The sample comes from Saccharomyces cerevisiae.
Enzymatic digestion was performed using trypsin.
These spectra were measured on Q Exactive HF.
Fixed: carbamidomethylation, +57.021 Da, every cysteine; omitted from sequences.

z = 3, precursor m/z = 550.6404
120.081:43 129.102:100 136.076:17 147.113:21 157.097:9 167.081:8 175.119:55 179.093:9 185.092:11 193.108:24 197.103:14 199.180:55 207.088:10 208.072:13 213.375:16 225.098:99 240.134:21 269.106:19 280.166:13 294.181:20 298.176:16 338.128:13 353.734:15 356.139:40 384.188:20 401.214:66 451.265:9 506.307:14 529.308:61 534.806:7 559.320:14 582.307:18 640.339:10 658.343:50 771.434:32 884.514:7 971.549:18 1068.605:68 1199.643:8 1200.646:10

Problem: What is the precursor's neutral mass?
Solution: 1648.899 Da [(m/z − 1.00728) × 3].

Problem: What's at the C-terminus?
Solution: Arginine, i.e. R.

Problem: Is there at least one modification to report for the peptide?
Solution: The answer is no.

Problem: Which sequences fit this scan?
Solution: LISHMPSLIEKPER, 0.99

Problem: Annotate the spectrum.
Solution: 225.098 (int. SH), 1068.605 (y(9)), 401.214 (y(3)), 529.308 (y(4)), 199.180 (a(2)), 175.119 (y(1)), 356.139 (int. SHM), 771.434 (y(6)), 384.188 (y(3)-NH3), 269.106 (int. HM), 971.549 (y(8)), 582.307 (b(5)), 298.176 (int. PSL), 197.103 (int. SH-CO), 280.166 (int. PSL-H2O), 338.128 (int. SHM-H2O), 185.092 (int. PS), 1200.646 (y(10) isotope), 640.339 (y(5)-H2O), 207.088 (int. SH-H2O), 157.097 (int. PS-CO), 451.265 (b(4)), 1199.643 (y(10)), 167.081 (int. PS-H2O), 884.514 (y(7)), 534.806 (y(9)++)

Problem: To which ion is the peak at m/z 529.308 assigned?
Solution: m/z 529.308 is labelled y(4), which refers to the last 4 residues (KPER), charge 1+.